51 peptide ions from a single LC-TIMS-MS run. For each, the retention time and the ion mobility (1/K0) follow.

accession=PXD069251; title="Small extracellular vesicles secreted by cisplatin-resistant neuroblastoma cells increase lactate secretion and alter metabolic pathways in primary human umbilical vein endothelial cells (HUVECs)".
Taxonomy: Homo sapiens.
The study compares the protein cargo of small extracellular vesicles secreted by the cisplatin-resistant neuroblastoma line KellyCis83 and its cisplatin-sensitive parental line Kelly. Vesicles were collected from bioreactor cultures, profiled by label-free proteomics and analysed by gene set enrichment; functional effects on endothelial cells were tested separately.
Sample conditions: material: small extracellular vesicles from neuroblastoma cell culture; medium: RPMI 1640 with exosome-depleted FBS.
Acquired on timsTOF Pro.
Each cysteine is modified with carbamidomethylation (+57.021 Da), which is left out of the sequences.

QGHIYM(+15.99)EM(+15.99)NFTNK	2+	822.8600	14.0	1.038
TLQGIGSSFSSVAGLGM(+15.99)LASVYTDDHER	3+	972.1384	49.2	1.219
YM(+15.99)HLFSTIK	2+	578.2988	20.7	0.906
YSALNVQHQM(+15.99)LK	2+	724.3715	16.2	1.047
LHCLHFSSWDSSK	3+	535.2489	21.3	0.793
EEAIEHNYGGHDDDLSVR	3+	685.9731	17.4	0.893
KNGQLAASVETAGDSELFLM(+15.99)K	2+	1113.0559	33.4	1.221
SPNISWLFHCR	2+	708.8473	37.5	1.000
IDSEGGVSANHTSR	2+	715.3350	9.3	0.980
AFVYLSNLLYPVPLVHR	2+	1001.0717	53.5	1.263
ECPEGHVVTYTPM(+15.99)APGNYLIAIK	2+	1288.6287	38.5	1.306
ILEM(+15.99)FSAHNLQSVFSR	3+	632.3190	40.0	0.837
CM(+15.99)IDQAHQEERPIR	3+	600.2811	10.6	0.860
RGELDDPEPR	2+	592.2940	11.0	0.898
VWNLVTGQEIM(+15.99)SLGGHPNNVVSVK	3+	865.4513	40.4	1.109
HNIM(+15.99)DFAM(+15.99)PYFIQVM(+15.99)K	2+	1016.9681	37.9	1.172
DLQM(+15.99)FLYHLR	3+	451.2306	42.2	0.763
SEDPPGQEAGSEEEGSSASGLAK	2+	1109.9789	16.7	1.160
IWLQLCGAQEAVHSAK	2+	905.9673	32.4	1.211
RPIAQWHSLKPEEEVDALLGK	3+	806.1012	36.2	0.962
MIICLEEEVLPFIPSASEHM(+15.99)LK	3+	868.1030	53.4	1.123
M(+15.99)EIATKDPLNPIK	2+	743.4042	23.0	1.025
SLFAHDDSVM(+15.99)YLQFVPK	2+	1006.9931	42.6	1.185
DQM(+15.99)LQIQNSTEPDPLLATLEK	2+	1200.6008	46.6	1.288
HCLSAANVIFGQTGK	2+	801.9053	28.4	1.052
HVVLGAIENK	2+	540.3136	15.8	0.871
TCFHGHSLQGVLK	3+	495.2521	16.9	0.799
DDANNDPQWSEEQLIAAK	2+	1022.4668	34.4	1.153
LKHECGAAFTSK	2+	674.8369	9.1	0.975
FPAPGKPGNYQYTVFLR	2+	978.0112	36.1	1.179
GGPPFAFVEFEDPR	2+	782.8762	46.2	1.075
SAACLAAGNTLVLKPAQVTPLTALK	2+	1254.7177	42.6	1.382
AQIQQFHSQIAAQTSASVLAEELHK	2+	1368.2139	34.1	1.361
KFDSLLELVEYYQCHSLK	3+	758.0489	50.8	1.001
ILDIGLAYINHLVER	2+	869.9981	50.3	1.199
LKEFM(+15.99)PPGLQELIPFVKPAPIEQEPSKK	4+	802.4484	45.6	1.052
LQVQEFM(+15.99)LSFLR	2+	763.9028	48.6	1.031
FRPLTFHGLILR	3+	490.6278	34.8	0.833
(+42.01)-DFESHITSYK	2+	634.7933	23.4	0.927
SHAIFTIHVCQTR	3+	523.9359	20.9	0.855
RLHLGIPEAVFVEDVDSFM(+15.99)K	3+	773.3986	45.8	0.955
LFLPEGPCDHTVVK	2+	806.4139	29.1	1.077
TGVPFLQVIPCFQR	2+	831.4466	52.7	1.059
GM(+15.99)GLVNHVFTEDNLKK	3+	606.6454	22.0	0.881
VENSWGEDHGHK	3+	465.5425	7.6	0.738
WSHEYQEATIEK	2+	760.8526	16.3	1.023
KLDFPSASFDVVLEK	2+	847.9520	42.4	1.097
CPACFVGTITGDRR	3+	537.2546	24.0	0.849
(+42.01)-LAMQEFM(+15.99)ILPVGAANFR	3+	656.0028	50.5	0.963
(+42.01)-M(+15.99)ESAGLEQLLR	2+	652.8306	44.9	1.010
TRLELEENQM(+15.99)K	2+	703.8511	12.5	0.986